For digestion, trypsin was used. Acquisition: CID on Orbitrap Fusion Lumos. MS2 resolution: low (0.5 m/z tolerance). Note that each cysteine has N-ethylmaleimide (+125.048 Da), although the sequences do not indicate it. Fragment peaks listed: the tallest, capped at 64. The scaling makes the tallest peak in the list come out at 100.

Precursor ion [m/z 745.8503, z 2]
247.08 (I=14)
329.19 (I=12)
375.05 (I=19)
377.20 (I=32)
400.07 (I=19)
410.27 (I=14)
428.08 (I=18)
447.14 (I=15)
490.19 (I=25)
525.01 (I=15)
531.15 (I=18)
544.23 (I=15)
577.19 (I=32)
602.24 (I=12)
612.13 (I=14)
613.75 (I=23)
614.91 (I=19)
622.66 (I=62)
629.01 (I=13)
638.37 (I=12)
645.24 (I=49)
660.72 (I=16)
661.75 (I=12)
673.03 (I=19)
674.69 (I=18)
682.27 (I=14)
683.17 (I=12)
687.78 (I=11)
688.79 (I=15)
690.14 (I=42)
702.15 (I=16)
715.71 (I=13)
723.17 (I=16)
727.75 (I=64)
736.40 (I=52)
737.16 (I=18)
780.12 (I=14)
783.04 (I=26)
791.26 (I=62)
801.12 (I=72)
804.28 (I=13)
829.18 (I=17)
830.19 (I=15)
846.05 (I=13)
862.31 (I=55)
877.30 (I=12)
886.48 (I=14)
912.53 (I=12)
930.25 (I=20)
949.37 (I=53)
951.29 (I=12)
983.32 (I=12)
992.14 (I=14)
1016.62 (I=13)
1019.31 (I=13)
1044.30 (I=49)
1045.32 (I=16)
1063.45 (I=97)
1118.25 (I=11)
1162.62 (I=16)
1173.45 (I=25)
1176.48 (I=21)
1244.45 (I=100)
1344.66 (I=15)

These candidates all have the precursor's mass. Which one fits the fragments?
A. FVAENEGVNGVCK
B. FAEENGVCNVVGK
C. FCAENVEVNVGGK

Answer: A
Matched b and y ions stand at 14 for A, 1 for B and 6 for C.

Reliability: 0.99
Fragment assignments: y2 375.05, y4 531.15, y5 645.24, y7 801.12, y8 930.25, y9 1044.30, y10 1173.45, y11 1244.45, y11^2 622.66, b2 247.08, b4 447.14, b6 690.14, b5-NH3 544.23, b8-NH3 829.18, precursor-H2O^2 736.40, y9 M+1 1045.32